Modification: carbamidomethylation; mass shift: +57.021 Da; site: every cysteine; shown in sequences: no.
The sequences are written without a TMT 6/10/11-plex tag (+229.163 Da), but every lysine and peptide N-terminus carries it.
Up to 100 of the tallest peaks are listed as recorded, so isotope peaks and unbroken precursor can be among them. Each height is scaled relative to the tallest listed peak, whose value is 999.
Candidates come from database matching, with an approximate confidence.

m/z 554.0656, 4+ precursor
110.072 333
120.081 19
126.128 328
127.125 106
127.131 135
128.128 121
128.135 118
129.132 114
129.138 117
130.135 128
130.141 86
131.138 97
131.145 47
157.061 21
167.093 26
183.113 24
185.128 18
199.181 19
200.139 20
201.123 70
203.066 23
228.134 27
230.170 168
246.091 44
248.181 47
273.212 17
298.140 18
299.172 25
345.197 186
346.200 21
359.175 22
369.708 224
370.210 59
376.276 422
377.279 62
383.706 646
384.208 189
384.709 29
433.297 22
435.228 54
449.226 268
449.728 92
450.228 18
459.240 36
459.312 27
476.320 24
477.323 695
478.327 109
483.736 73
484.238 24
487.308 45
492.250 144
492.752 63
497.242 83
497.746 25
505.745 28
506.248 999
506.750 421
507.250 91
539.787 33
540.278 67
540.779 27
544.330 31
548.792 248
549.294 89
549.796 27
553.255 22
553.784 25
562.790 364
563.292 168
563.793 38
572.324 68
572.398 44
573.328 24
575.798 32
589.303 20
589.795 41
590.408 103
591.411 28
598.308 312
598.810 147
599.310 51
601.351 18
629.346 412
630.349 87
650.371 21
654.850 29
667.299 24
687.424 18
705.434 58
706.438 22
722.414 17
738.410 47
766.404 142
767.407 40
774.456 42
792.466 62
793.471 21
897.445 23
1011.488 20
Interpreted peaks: {"376.276": "y1 +K", "477.323": "y2 +T", "590.408": "y3 +L", "705.434": "y4 +D", "792.466": "y5 +S", "345.197": "b1 +N(+0.98)", "459.240": "b3 +GG", "572.324": "b4 +L", "629.346": "b5 +G", "766.404": "b6 +H", "383.706": "b6²⁺", "897.445": "b7 +M", "449.226": "b7²⁺", "1011.488": "b8 +N", "506.248": "b8²⁺", "562.790": "b9²⁺ +I", "598.308": "b10²⁺ +A", "654.850": "b11²⁺ +L", "459.312": "y2-H2O", "572.398": "y3-H2O", "687.424": "y4-H2O", "774.456": "y5-H2O", "497.242": "b8-H2O²⁺", "589.303": "b10-H2O²⁺", "589.795": "b10-NH3²⁺", "544.330": "a4", "601.351": "a5", "738.410": "a6", "183.113": "internal LS-H2O", "185.128": "internal IA", "200.139": "internal NI-CO", "201.123": "internal LS", "203.066": "internal SD", "228.134": "internal NI", "246.091": "internal MN", "299.172": "internal NIA", "359.175": "internal MNI", "110.072": "imm H", "230.170": "intact tag", "126.128": "reporter", "127.125": "reporter", "127.131": "reporter", "128.128": "reporter", "128.135": "reporter", "129.132": "reporter", "129.138": "reporter", "130.135": "reporter", "130.141": "reporter", "131.138": "reporter", "131.145": "reporter", "346.200": "b1 M+1", "377.279": "y1 M+1", "384.208": "b6²⁺ M+1", "384.709": "b6²⁺ M+2", "449.728": "b7²⁺ M+1", "450.228": "b7²⁺ M+2", "478.327": "y2 M+1", "497.746": "b8-H2O²⁺ M+1", "506.750": "b8²⁺ M+1", "507.250": "b8²⁺ M+2", "563.292": "b9²⁺ M+1", "563.793": "b9²⁺ M+2", "573.328": "b4 M+1", "591.411": "y3 M+1", "598.810": "b10²⁺ M+1", "599.310": "b10²⁺ M+2", "630.349": "b5 M+1", "706.438": "y4 M+1", "767.407": "b6 M+1", "793.471": "y5 M+1"}
Rank 1: N(+0.98)GGLGHMNIALLSDLTK [99%]
Backbone bonds with an ion: 15 of 16
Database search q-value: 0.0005
Source protein: Thioredoxin-dependent peroxide reductase, mitochondrial (PRDX3, P30048)
Protein positions: 150-166
Observed mass: 2212.233 Da
Residues the ladder does not order: none

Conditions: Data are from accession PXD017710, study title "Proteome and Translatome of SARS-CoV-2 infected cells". The sample originates from Homo sapiens. Digestion protease: trypsin. Mass spectrometer: Q Exactive HF. Fragmentation method: HCD.